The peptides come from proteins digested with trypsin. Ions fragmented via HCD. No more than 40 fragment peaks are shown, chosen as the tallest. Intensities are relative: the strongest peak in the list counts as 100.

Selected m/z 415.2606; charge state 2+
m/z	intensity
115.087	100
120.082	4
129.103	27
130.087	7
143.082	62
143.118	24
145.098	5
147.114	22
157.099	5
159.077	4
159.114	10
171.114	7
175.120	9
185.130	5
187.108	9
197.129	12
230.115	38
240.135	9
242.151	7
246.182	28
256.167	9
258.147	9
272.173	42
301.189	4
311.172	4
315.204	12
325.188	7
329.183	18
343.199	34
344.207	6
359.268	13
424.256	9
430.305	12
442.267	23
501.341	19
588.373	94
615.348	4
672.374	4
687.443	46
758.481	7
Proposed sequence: AAVSAALVK
Conf.: 99%
Mass error: -0.3 ppm
Share of listed intensity explained: 81%
Bonds covered: 8 of 8
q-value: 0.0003
Stretches of unproven order: none
Fragment assignments: a(2)+ 115.087, y(1)-H2O+ 129.103, y(1)-NH3+ 130.087, b(2)+ 143.082, int AV-CO 143.118, y(1)+ 147.114, int SA 159.077, int VS-CO 159.114, int AV 171.114, int AL 185.130, int VS 187.108, int SAA 230.115, int AVS-H2O 240.135, b(3)+ 242.151, y(2)+ 246.182, int AAL 256.167, int AVS 258.147, a(4)+ 301.189, b(4)-H2O+ 311.172, b(4)+ 329.183, int SAAL 343.199, y(3)+ 359.268, y(4)+ 430.305, y(5)+ 501.341, y(6)+ 588.373, y(7)+ 687.443, y(8)+ 758.481